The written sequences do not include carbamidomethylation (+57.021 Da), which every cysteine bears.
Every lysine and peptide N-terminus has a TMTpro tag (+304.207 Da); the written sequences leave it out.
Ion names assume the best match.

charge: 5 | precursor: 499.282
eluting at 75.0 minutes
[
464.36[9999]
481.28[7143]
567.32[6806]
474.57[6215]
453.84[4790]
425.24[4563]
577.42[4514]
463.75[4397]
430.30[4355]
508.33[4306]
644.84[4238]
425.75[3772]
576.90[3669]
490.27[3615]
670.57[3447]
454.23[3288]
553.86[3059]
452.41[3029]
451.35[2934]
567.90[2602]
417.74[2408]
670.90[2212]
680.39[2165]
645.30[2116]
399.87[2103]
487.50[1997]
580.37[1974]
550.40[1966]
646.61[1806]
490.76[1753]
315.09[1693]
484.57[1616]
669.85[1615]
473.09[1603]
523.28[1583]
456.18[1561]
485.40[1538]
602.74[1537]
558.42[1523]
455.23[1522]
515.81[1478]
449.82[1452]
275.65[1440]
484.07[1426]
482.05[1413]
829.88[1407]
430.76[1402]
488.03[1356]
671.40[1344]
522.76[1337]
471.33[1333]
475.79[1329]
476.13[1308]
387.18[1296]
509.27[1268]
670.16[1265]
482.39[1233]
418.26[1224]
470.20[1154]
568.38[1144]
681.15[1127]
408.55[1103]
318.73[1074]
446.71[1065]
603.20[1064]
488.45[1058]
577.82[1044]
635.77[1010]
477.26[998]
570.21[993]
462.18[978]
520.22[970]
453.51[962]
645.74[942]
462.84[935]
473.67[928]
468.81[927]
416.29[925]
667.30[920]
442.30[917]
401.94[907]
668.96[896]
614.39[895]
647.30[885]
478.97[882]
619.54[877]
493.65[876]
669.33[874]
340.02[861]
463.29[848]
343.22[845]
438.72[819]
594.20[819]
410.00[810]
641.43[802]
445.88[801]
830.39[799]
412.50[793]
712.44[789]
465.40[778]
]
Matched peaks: 451.35 (y1), 474.57 (y6 2+), 490.27 (y2-H2O), 508.33 (y2), 509.27 (y2 13C), 567.32 (y7 2+), 644.84 (b5 2+), 680.39 (b6 2+), 830.39 (b8 2+)
Peptide: KFDCEAWIPTQGK
Certainty: almost certain, 99%
Modified residues: only the fixed ones
Calculated mass: 2491.3715 Da
Explained intensity: 17%
Species: Streptomyces formicae
Order not fixed by the main ion series: K1-E5, P9-Q11

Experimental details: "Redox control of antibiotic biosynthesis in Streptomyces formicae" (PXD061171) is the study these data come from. The specimen is from Streptomyces formicae. Sample details: material: whole-cell biomass; medium: SFM agar; time: 5 days growth. Enzyme: trypsin. MS2 spectra: CID, acquired on Orbitrap Eclipse. Fragments were measured at unit resolution, so match them within 0.5 m/z.